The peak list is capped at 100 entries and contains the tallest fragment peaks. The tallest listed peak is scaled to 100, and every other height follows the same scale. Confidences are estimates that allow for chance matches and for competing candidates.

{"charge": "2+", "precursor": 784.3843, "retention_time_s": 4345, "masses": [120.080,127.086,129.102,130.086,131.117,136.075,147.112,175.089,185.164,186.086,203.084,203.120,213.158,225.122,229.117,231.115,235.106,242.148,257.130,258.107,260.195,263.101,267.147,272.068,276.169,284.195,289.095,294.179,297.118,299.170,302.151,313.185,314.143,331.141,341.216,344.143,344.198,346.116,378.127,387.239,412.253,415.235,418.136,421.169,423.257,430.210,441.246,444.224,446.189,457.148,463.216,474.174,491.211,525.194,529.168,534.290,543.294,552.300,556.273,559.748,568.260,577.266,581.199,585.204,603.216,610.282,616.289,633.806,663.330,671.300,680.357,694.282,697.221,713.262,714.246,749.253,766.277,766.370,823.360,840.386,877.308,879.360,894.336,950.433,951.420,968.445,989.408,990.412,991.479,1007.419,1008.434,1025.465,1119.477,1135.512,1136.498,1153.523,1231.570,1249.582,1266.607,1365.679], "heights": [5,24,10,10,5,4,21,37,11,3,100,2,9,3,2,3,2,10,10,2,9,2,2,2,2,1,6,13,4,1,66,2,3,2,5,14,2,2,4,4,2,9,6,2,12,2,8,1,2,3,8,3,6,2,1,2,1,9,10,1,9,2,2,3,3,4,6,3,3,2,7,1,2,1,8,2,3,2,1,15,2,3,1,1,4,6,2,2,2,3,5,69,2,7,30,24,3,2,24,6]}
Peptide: AMVLQGQC(+57.02)QEYLK
Reliability: high, 99%
Monoisotopic mass: 1566.7534 Da
Mass error: +0.4 ppm
Explained intensity: 74%
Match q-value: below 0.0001
Source protein: Desmoplakin b (LOC115591463, A0A671W225)
Residues: 112-124
Protein's organism: Sparus aurata
Peak assignments: b2 (203.084); y8 (1025.465); b3 (302.151); a2 (175.089); y9-17 (1136.498); y10 (1266.607); y9 (1153.523); y1 (147.112); y6 (840.386); y3 (423.257); internal VL-28 (185.164); internal LQ (242.148); y1-18 (129.102); y1-17 (130.086); internal VL (213.158); y2 (260.195); b4 (415.235); y9-18^2 (568.260); y4 (552.300); y9-18 (1135.512); y5 (680.357); y7 (968.445); y11 (1365.679); internal QC(+57.02) (289.095); internal C(+57.02)QE (418.136); internal VLQ (341.216); y8-17 (1008.434); imm. Y (136.075); y7-17 (951.420); a4 (387.239); internal QGQ (314.143); y10^2 (633.806); internal MV (231.115); y5-17 (663.330); internal QG (186.086); internal QGQC(+57.02) (474.174); y9^2 (577.266); internal GQC(+57.02) (346.116); internal C(+57.02)QEY (581.199); internal QE (258.107); internal MV-28 (203.120); y10-17 (1249.582); y4-18 (534.290); internal QEY (421.169); internal MVL (344.198); y6-17 (823.360); b5 (543.294); y7-18 (950.433); internal LQG (299.170)

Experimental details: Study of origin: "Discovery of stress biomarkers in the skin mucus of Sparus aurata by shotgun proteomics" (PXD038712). Sampled organism(s): Sparus aurata. Experimental condition: material: skin mucus; treatment: hypoxia. Digestion: trypsin. The instrument in this experiment was Q Exactive.